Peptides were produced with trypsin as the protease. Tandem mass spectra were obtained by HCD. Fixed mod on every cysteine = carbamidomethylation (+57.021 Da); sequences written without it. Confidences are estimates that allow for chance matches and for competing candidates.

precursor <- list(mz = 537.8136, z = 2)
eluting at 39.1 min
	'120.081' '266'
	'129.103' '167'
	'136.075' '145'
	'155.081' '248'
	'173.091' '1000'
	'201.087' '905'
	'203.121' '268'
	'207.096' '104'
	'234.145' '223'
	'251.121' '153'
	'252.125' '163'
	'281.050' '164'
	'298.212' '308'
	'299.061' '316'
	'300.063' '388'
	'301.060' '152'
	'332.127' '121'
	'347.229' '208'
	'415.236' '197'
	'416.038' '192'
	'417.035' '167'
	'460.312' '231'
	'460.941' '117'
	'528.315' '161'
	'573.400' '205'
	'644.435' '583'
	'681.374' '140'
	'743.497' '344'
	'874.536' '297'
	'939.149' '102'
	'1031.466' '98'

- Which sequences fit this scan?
  AEMVALLLSK
Reliability: secure, 99%

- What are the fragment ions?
  173.091	a2
201.087	b2
644.435	y6
743.497	y7
298.212	int(ALL)
874.536	y8
460.312	y4
234.145	y2
347.229	y3
573.400	y5
415.236	int(MVAL)
129.103	y1-H2O
332.127	b3

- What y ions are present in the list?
  y2, y3, y4, y5, y6, y7 and y8.